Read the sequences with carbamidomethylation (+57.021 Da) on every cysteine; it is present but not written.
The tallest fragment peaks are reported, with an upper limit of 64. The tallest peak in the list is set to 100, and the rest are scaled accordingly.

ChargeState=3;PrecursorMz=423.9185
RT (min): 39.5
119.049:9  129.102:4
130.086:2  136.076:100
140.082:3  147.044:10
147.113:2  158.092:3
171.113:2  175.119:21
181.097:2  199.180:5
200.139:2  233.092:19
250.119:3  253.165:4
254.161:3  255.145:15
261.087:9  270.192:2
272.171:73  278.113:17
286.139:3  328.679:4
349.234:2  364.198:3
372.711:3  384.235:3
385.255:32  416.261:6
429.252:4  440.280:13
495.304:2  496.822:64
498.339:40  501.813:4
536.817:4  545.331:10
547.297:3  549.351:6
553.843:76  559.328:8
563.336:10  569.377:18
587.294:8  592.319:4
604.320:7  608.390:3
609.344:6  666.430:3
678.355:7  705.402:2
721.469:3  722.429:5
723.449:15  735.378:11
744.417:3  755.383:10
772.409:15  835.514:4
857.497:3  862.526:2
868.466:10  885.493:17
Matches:
- YNIRGPALIPR - 99%
Matched intensity: 78%
Protein: Exostosin-2 (EXT2, Q93063)
Protein positions: 7-17
Protein's organism: Homo sapiens
Stretches of unproven order: none
Assigned peaks: 175.119 [y1] | 272.171 [y2] | 385.255 [y3] | 498.339 [y4] | 569.377 [y5] | 666.430 [y6] | 723.449 [y7] | 440.280 [y8(2+)] | 496.822 [y9(2+)] | 553.843 [y10(2+)] | 278.113 [b2] | 547.297 [b4] | 604.320 [b5] | 772.409 [b7] | 885.493 [b8] | 158.092 [y1-NH3] | 254.161 [y2-H2O] | 255.145 [y2-NH3] | 862.526 [y8-NH3] | 545.331 [y10-NH3(2+)] | 261.087 [b2-NH3] | 587.294 [b5-NH3] | 755.383 [b7-NH3] | 868.466 [b8-NH3] | 250.119 [a2] | 744.417 [a7] | 857.497 [a8] | 270.192 [IR internal] | 384.235 [NIR internal] | 136.076 [immonium Y]

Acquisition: The sample originates from Homo sapiens. Enzymatic digestion was performed using trypsin. The spectra were recorded with HCD fragmentation.